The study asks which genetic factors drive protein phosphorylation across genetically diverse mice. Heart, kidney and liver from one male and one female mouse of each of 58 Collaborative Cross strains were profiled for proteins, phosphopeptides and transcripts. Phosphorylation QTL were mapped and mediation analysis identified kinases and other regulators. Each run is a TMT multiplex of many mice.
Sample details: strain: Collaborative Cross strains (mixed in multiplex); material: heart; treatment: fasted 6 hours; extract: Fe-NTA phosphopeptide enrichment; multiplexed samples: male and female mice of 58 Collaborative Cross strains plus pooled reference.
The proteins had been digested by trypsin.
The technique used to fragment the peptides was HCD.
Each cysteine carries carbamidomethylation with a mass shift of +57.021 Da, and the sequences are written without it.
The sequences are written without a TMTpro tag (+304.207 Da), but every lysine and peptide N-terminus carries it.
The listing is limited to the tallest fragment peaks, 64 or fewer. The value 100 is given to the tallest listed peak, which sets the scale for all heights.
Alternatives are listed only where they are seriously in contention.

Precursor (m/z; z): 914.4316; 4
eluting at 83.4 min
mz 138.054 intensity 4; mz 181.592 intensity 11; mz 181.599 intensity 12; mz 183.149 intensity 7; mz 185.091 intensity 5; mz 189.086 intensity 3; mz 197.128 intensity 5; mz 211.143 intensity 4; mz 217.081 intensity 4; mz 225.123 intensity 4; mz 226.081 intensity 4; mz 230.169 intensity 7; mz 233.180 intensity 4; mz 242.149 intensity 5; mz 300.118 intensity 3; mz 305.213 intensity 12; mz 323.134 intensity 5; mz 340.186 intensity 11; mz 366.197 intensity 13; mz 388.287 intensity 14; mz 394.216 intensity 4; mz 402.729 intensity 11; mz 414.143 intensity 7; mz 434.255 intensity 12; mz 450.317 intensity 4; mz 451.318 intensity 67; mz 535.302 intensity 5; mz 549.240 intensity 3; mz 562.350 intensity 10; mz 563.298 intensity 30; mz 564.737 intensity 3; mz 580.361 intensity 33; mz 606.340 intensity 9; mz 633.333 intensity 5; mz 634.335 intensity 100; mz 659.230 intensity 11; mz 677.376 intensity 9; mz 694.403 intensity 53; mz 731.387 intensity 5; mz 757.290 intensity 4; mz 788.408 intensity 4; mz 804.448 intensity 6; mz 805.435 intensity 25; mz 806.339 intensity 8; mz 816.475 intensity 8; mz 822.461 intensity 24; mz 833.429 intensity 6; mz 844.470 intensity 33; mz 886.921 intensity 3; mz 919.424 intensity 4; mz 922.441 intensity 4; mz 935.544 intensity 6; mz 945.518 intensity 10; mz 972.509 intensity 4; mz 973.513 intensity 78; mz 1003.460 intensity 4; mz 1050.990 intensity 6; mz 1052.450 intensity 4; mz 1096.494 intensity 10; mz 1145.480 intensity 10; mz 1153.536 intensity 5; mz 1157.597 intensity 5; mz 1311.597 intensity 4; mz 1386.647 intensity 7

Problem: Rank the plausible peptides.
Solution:
1. EEAPLEPSCS(+79.97)PGADHAAGEITSEIQNEK: confident

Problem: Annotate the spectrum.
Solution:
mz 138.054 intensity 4 [n/a]; mz 181.592 intensity 11 [n/a]; mz 181.599 intensity 12 [n/a]; mz 183.149 intensity 7 [internal PL-28]; mz 185.091 intensity 5 [internal PS]; mz 189.086 intensity 3 [internal TS]; mz 197.128 intensity 5 [n/a]; mz 211.143 intensity 4 [internal PL]; mz 217.081 intensity 4 [internal SE]; mz 225.123 intensity 4 [n/a]; mz 226.081 intensity 4 [n/a]; mz 230.169 intensity 7 [n/a]; mz 233.180 intensity 4 [n/a]; mz 242.149 intensity 5 [internal IQ]; mz 300.118 intensity 3 [n/a]; mz 305.213 intensity 12 [tag ion]; mz 323.134 intensity 5 [n/a]; mz 340.186 intensity 11 [internal PLE]; mz 366.197 intensity 13 [n/a]; mz 388.287 intensity 14 [n/a]; mz 394.216 intensity 4 [n/a]; mz 402.729 intensity 11 [y4-18^2]; mz 414.143 intensity 7 [n/a]; mz 434.255 intensity 12 [b1]; mz 450.317 intensity 4 [n/a]; mz 451.318 intensity 67 [y1]; mz 535.302 intensity 5 [a2]; mz 549.240 intensity 3 [internal PGADHA]; mz 562.350 intensity 10 [y2-18]; mz 563.298 intensity 30 [b2]; mz 564.737 intensity 3 [n/a]; mz 580.361 intensity 33 [y2]; mz 606.340 intensity 9 [a3]; mz 633.333 intensity 5 [n/a]; mz 634.335 intensity 100 [b3]; mz 659.230 intensity 11 [n/a]; mz 677.376 intensity 9 [y3-17]; mz 694.403 intensity 53 [y3]; mz 731.387 intensity 5 [b4]; mz 757.290 intensity 4 [n/a]; mz 788.408 intensity 4 [n/a]; mz 804.448 intensity 6 [y4-18]; mz 805.435 intensity 25 [y4-17]; mz 806.339 intensity 8 [n/a]; mz 816.475 intensity 8 [a5]; mz 822.461 intensity 24 [y4]; mz 833.429 intensity 6 [n/a]; mz 844.470 intensity 33 [b5]; mz 886.921 intensity 3 [n/a]; mz 919.424 intensity 4 [n/a]; mz 922.441 intensity 4 [n/a]; mz 935.544 intensity 6 [y5]; mz 945.518 intensity 10 [a6]; mz 972.509 intensity 4 [n/a]; mz 973.513 intensity 78 [b6]; mz 1003.460 intensity 4 [b17-98^2]; mz 1050.990 intensity 6 [n/a]; mz 1052.450 intensity 4 [b17^2]; mz 1096.494 intensity 10 [b19-98^2]; mz 1145.480 intensity 10 [b19^2]; mz 1153.536 intensity 5 [n/a]; mz 1157.597 intensity 5 [b8]; mz 1311.597 intensity 4 [b23-98^2]; mz 1386.647 intensity 7 [b10-98]

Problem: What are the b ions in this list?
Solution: b1, b2, b3, b4, b5, b6, b8, b17 and b19.

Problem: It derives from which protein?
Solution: CapZ-interacting protein (Rcsd1, Q3UZA1), residues 371 to 398.

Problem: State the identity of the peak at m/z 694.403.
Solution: The identity of the m/z 694.403 peak is y3: the last 3 residues (NEK), charge 1+.

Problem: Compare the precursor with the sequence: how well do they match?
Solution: Against the calculated m/z of 914.4336, the error is -2.2 ppm.